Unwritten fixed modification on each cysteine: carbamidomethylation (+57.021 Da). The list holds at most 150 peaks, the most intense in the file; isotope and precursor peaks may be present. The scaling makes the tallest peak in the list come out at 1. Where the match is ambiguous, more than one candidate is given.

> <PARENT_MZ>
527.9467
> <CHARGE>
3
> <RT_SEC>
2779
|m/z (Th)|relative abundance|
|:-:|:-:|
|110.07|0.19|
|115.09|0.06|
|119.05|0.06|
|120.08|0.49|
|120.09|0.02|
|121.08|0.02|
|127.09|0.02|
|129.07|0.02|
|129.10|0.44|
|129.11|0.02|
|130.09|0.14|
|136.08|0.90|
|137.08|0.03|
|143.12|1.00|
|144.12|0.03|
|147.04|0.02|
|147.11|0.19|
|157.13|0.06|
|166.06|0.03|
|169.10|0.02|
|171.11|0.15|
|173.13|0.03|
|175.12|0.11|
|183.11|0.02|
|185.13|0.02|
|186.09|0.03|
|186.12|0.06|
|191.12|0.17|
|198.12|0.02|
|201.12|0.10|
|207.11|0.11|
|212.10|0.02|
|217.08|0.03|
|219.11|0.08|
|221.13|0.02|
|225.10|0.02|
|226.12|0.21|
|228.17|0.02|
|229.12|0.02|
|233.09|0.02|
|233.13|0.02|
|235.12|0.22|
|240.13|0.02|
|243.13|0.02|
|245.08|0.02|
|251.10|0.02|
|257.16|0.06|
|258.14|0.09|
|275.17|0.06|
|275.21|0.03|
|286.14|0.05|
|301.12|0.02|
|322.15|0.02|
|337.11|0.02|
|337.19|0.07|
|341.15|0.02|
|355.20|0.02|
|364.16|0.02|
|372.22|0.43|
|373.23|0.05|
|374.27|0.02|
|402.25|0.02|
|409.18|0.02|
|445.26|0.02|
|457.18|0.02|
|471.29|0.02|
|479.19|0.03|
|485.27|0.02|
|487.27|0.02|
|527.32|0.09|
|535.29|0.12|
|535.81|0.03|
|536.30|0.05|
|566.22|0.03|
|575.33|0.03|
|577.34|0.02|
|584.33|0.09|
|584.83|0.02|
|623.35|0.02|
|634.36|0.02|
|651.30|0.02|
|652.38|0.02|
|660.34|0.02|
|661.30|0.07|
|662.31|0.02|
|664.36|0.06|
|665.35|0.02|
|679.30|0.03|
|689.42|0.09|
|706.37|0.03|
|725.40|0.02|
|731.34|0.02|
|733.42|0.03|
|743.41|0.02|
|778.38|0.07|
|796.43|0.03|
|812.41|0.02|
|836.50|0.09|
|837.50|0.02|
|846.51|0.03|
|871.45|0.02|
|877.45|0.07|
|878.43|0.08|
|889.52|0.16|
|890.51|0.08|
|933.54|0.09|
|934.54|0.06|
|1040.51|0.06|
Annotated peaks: 147.11 is y1; 275.17 is y2; 372.22 is y3; 535.29 is y4; 634.36 is y5; 733.42 is y6; 846.51 is y7; 933.54 is y8; 535.81 is y9(2+); 584.33 is y10(2+); 706.37 is y12(2+); 171.11 is b2; 286.14 is b3; 129.10 is y1-18; 130.09 is y1-17; 257.16 is y2-18; 355.20 is y3-17; 575.33 is y10-18(2+); 143.12 is a2; 258.14 is a3; 173.13 is SI-28 internal; 183.11 is SI-18 internal; 198.12 is PQ-28 internal; 201.12 is SI internal; 217.08 is DE-28 internal; 225.10 is HS internal; 226.12 is PQ internal; 229.12 is LD internal; 235.12 is PH internal; 245.08 is DE internal; 322.15 is PHS internal; 364.16 is EPH internal; 479.19 is DEPH internal; 110.07 is imm. H; 136.08 is imm. Y; 137.08 is imm. Y iso1; 144.12 is a2 iso1; 373.23 is y3 iso1; 584.83 is y10(2+) iso1; 934.54 is y8 iso1
Rank 1: GLDEPHSIVVYPQK (99%)
Modified residues: none
Formula: C72H112N18O22
Bond coverage: 12 of 13
Neutral mass: 1580.818 Da
Order taken from the database: G1-L2

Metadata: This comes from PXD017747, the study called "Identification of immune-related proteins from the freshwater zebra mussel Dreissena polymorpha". Species sampled: Dreissena polymorpha. The protease used was trypsin. The instrument used was Q Exactive HF.